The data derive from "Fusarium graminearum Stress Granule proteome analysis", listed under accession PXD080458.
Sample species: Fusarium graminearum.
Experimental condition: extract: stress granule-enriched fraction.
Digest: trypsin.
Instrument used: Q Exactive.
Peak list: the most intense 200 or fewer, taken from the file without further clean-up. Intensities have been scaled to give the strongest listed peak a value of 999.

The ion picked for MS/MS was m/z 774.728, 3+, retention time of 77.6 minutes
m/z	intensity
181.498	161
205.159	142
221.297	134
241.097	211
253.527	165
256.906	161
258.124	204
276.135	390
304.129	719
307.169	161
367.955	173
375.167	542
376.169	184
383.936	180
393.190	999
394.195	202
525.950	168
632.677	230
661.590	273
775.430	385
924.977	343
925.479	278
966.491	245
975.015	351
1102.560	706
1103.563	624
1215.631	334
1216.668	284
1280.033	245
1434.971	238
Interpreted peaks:
ion	m/z
y9	1102.560
y10	1215.631
y15(2+)	924.977
b2	304.129
b3	375.167
b16(2+)	966.491
a2	276.135
b3+i	376.169
y15(2+)+i	925.479
y9+i	1103.563
Proposed sequence: (+42.01)-NFAVVEEYLLHNTFLVSER (35%)